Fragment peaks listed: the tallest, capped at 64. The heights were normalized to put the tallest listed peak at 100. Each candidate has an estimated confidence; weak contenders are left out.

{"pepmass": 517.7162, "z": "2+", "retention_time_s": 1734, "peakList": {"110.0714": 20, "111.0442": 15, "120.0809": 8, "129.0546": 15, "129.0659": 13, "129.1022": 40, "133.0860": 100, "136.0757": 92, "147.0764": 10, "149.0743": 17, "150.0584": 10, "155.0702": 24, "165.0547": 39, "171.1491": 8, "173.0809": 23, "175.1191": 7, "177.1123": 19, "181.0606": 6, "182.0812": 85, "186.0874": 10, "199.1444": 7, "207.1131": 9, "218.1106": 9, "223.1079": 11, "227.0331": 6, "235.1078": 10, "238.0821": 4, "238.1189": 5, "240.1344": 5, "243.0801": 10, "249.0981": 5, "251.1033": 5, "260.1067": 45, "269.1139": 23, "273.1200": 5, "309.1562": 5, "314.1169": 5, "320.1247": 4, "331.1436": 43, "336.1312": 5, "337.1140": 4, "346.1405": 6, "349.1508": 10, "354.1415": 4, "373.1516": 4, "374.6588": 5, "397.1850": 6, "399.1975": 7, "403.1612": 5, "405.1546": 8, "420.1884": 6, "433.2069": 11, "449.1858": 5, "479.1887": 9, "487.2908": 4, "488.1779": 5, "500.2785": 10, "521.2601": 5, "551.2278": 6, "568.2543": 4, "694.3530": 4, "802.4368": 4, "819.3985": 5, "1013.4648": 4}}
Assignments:
- 136.0757: Imm-Y
- 182.0812: y1
- 243.0801: b2-NH3
- 251.1033: y2-H2O
- 260.1067: b2
- 269.1139: y2
- 273.1200: int. GQS
- 314.1169: b3-NH3
- 331.1436: b3
- 349.1508: int. YGQ
- 420.1884: int. QAYG
- 551.2278: b5
Top hit: MQAYGQSSY
How sure: 99%
Modified residues: none | Formula: C44H63N11O16S | Monoisotopic mass: 1033.4175 Da | Mass error: +0.3 ppm | Cleavages seen: 5 of 8 | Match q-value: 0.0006 | Protein's organism: Homo sapiens | Precursor neutral mass: 1033.418 Da

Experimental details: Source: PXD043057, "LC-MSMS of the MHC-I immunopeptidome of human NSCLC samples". Species sampled: Homo sapiens. Conditions of this sample: material: lung tumor tissue; clinical group: non-small cell lung carcinoma; extract: MHC class I immunoprecipitation (W6/32), eluted peptides. Measurement was carried out with no protease digestion. Spectra were acquired on orbitrap.